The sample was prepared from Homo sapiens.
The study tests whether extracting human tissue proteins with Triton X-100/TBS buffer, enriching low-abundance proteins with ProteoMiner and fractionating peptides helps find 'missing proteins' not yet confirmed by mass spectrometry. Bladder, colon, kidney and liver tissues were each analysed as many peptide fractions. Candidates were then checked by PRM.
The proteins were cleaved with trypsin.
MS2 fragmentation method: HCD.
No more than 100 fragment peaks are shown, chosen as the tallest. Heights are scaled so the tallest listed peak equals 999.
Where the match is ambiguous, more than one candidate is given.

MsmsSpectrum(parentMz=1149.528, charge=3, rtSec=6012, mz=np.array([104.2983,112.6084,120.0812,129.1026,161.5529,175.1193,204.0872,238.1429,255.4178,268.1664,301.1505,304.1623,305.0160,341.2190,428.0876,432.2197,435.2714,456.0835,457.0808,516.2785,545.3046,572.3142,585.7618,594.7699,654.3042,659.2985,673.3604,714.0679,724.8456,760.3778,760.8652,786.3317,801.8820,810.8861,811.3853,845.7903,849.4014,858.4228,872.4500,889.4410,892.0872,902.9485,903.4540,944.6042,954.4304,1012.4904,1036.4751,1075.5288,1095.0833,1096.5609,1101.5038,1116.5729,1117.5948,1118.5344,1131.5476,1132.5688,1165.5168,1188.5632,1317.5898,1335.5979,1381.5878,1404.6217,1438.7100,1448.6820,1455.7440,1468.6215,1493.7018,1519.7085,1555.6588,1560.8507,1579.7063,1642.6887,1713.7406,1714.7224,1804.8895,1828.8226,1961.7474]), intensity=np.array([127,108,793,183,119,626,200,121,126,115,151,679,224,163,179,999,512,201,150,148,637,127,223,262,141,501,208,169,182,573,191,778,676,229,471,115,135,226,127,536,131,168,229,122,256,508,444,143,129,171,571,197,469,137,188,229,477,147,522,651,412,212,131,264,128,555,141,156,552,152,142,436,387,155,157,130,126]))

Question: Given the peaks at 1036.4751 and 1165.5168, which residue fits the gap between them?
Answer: Here the gap is 129.0417, a match for glutamate (E) with its residue mass of 129.0426.

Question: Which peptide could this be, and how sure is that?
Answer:
1) ERGEGQEPAFSFLATLASSSSEEM[+15.9949]ESQLQER: high

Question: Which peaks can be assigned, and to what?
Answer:
- 120.08: imm. F
- 175.12: y1
- 304.16: y2
- 432.22: y3
- 545.30: y4
- 585.76: b11-18^2+
- 594.77: b11^2+
- 659.30: b12-18^2+
- 673.36: y5
- 724.85: b13^2+
- 786.33: b7
- 801.88: b15-18^2+
- 810.89: b15^2+
- 858.42: b16-18^2+
- 889.44: y7
- 902.95: b17^2+
- 903.45: b17^2+ isotope
- 954.43: b9
- 1036.48: y8
- 1101.50: b10
- 1165.52: y9
- 1317.59: b12-18
- 1335.60: b12
- 1381.59: y11
- 1404.62: y12-64
- 1448.68: b13
- 1468.62: y12
- 1519.71: b14
- 1555.66: y13
- 1642.69: y14
- 1713.74: y15
- 1804.89: b17

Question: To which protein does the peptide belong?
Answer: E3 ubiquitin-protein ligase BRE1A (RNF20, Q5VTR2), residues 147 to 177.

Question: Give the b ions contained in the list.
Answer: b7, b9, b10, b11, b12, b13, b14, b15 and b17.